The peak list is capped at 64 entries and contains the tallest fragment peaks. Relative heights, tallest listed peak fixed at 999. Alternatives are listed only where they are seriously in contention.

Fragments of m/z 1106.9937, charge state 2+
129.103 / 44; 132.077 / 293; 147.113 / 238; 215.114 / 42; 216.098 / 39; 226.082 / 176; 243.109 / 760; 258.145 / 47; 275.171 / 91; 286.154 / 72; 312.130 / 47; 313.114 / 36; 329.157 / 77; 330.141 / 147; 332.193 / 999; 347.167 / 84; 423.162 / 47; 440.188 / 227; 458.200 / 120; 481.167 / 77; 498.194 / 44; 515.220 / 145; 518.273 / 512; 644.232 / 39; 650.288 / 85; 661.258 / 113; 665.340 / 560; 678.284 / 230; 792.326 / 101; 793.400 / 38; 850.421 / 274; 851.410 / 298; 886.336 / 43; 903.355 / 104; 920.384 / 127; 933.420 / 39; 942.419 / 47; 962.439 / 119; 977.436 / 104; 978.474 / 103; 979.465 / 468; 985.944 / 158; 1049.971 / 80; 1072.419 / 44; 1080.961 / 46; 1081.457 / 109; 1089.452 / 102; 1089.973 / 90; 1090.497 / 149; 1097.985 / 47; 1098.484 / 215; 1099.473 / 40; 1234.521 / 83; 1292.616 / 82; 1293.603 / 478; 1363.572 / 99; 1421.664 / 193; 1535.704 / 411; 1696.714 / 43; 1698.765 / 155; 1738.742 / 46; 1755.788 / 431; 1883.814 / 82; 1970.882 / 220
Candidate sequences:
* NQSQGYNQWQQ(+0.98)GQFWGQK (highly likely)
PTMs: deamidation on Q11; Molecular formula: C98H133N29O31; Monoisotopic mass: 2211.9722 Da; Explained intensity: 83%; Organism: Homo sapiens; Neutral mass: 2211.973 Da; Residues whose order the peaks leave open: W9-Q10
Peak annotations:
mz,ion
147.113,y1
275.171,y2
332.193,y3
518.273,y4
665.340,y5
793.400,y6
850.421,y7
979.465,y8
1293.603,y10
1421.664,y11
1535.704,y12
1698.765,y13
1755.788,y14
942.419,y15 2+
1970.882,y16
985.944,y16 2+
1049.971,y17 2+
243.109,b2
330.141,b3
458.200,b4
515.220,b5
678.284,b6
792.326,b7
920.384,b8
1234.521,b10
1363.572,b11
129.103,y1-H2O
258.145,y2-NH3
962.439,y8-NH3
1090.497,y9-NH3
977.436,y16-NH3 2+
226.082,b2-NH3
312.130,b3-H2O
313.114,b3-NH3
440.188,b4-H2O
498.194,b5-NH3
661.258,b6-NH3
903.355,b8-NH3
215.114,a2
650.288,a6
1097.985,prec-H2O 2+
1098.484,prec-NH3 2+
216.098,internal QS

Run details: The origin of the sample is Homo sapiens. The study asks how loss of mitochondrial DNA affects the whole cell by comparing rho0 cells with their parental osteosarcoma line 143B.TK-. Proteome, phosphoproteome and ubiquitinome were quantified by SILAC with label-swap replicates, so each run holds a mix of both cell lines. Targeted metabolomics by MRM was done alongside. The sample: material: cells; strain: 143B.TK- and its rho0 derivative (mixed); method: SILAC labelling, Q Exactive; silac mix: rho0 cells versus parental 143B.TK- cells. The sample was digested using trypsin. Fragmented using HCD.